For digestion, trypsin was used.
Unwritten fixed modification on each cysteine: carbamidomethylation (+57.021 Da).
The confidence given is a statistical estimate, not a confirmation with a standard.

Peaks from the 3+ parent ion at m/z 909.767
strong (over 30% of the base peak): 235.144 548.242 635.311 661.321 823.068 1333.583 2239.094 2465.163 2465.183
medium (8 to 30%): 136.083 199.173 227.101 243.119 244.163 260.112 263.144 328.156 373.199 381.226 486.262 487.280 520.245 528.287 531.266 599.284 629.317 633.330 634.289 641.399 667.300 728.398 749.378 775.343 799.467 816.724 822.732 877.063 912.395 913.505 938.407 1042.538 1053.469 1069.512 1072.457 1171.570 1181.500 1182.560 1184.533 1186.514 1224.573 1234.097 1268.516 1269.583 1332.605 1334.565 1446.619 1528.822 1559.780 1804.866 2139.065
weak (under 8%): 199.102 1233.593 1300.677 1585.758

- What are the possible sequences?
  VYPETGYINYDQLEENASLFHPK
Certainty: 0.99
Could also be: none close

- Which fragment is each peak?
  235.144 is a2; 244.163 is y2; 381.226 is y3; 528.287 is y4; 661.321 is int(PETGYI); 728.398 is y6; 913.505 is y8; 1042.538 is y9; 1069.512 is y18++; 1171.570 is y10; 1182.560 is b10-H2O; 1224.573 is y21-NH3++; 1804.866 is y15; 2239.094 is y19; 2465.163 is y21

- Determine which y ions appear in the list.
  y2, y3, y4, y6, y8, y9, y10, y15, y18, y19 and y21.